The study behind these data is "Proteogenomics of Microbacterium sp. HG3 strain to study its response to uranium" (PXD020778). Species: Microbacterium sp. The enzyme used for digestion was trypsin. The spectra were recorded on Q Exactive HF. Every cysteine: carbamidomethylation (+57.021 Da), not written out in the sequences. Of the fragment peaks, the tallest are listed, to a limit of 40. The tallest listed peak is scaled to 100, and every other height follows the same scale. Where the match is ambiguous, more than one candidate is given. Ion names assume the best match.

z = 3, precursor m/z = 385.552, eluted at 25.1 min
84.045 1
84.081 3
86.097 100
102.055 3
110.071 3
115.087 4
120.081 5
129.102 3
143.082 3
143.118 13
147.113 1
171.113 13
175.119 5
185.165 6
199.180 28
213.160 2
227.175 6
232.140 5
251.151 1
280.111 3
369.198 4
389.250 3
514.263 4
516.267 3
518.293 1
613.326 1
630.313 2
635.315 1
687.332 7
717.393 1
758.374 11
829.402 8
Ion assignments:
  175.119 y1 +R
  232.140 y2 +G
  369.198 y3 +H
  516.267 y4 +F
  630.313 y5 +N
  687.332 y6 +G
  758.374 y7 +A
  829.402 y8 +A
  227.175 b2 +II
  199.180 a2
  115.087 int AA-CO
  143.082 int AA
  143.118 int VA-CO
  171.113 int VA
  185.165 int IV-CO
  213.160 int IV
  86.097 Imm-L/I
  110.071 Imm-H
  120.081 Imm-F
Peptide call: IIVAAGNFHGR
Assignment confidence: firm
Matched intensity: 89% | Backbone bonds with an ion: 9 of 10 | Measured neutral mass: 1153.634 Da | Order not fixed by the main ion series: none